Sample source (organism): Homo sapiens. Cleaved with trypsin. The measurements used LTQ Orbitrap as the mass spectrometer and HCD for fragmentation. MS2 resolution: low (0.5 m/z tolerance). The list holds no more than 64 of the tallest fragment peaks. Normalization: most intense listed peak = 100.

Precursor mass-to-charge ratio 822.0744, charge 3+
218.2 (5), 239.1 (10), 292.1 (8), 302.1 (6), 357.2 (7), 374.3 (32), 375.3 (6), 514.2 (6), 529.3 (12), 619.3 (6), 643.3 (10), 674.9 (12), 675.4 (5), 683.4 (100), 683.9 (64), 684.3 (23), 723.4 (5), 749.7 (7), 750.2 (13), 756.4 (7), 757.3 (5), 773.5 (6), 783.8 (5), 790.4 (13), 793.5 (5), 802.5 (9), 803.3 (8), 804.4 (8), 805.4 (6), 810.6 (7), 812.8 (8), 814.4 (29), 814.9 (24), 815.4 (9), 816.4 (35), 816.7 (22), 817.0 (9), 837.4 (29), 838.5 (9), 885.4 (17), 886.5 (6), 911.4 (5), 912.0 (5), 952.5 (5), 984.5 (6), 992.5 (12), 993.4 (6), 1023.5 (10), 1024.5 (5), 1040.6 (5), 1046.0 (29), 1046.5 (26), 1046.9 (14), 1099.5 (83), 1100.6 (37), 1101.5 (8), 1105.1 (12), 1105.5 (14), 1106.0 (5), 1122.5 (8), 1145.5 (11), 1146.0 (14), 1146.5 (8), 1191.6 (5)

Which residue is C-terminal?
Arginine, i.e. R.

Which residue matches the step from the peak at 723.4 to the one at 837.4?
Subtraction gives 114.0, which matches the residue mass of asparagine (N) (114.0).

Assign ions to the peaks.
374.3  y(3) +AKR
723.4  y(6) +SFD
837.4  y(7) +N
952.5  y(8) +D
1023.5  y(9) +A
1122.5  y(10) +V
683.4  y(12)++ +SR
790.4  y(14)++ +VD
911.4  y(16)++ +IE
1040.6  y(18)++ +EE
1105.1  y(19)++ +E
514.2  b(4)
643.3  b(5) +E
756.4  b(6) +I
885.4  b(7) +E
984.5  b(8) +V
1099.5  b(9) +D
814.4  b(14)++
1046.0  b(18)++
1146.0  b(20)++ +AK
619.3  y(5)-NH3
239.1  b(2)-NH3
816.4  precursor-H2O+++
375.3  y(3) M+1
838.5  y(7) M+1
886.5  b(7) M+1
1024.5  y(9) M+1
1100.6  b(9) M+1

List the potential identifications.
VREEEIEVDSRVADNSFDAKR (prob. 99%)

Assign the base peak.
The peak at m/z 683.4 is the ion y(12)++, which here means the last 12 residues (SRVADNSFDAKR), charge 2+.